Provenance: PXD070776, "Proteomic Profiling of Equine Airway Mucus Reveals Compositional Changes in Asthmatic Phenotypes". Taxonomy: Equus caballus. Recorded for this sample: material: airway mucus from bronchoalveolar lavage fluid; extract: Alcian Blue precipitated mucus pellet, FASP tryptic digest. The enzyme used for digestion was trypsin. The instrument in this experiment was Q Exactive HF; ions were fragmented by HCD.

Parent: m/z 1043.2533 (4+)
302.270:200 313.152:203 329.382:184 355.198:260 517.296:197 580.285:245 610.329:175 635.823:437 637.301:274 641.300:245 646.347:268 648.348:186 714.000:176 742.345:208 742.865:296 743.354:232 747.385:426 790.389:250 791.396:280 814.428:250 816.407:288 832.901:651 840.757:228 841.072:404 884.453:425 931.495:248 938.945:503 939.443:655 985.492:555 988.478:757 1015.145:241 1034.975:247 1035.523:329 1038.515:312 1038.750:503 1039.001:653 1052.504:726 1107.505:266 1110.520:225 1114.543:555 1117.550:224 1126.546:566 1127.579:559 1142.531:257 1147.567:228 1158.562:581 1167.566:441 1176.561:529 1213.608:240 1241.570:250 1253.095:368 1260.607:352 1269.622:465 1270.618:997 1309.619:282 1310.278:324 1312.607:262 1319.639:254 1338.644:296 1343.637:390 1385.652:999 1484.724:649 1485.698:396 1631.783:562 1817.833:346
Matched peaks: y_6 = 646.347, y_7 = 747.385, y_8 = 884.453, y_9 = 985.492, y_10 = 1114.543, y_11 = 1213.608, y_12 = 1270.618, y_12^2 = 635.823, y_13 = 1385.652, y_14 = 1484.724, y_14^2 = 742.865, y_15 = 1631.783, y_15^2 = 816.407, y_22^2 = 1253.095, b_3 = 355.198, b_7 = 814.428, b_10 = 1127.579, b_15^2 = 832.901, b_17^2 = 938.945, b_18^2 = 988.478, b_19^2 = 1052.504, b_21^2 = 1176.561, b_22^2 = 1269.622, b_21-18^2 = 1167.566, b_22-18^2 = 1260.607, precursor-18^4 = 1038.515, precursor-17^4 = 1038.750, b_17^2 iso1 = 939.443, precursor-17^4 iso1 = 1039.001
Best hit: KPEVTC[Carbamidomethyl]VVVDLGHDDPDVQFTWFVDGVETHTATTEPK via the M+1 peak - probable
Theoretical neutral mass: 4167.9735 Da | Precursor neutral mass: 4168.984 Da (M+1 peak)